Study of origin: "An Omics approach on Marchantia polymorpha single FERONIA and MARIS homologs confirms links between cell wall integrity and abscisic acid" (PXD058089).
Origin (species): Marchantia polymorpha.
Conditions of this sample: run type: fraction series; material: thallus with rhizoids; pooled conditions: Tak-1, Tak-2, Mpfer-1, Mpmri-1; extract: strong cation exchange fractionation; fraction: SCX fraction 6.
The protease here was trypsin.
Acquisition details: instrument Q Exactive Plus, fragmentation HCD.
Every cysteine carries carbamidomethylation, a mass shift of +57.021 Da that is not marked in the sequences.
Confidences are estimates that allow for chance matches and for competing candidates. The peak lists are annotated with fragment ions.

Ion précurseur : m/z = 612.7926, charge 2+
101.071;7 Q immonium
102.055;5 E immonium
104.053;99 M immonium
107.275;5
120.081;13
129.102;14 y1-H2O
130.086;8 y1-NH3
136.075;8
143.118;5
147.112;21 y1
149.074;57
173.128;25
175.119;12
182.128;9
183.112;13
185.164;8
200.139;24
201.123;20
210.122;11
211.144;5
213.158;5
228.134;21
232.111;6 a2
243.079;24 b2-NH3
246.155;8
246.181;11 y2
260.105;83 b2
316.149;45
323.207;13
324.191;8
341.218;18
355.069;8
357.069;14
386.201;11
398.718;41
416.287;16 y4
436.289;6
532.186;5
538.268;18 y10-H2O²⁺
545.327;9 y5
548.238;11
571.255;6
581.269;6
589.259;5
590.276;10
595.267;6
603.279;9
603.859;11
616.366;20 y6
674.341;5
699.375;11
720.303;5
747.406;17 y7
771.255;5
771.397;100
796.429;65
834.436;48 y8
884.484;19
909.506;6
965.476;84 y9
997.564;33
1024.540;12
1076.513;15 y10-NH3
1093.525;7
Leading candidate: MQMSMAEGLVK, probability 99%
Molecular formula: C50H89N13O16S3; Calculated monoisotopic mass: 1223.5712 Da; Bonds covered: 8 of 10; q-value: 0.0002; Precursor neutral mass: 1223.571 Da
Further peaks fit a co-eluting peptide: QVIIPGELEAR [z=2] - y1 175.12, b2 228.13, y2 246.16, b3 341.22, y6 674.34, y7 771.40, y8 884.48, y9 997.56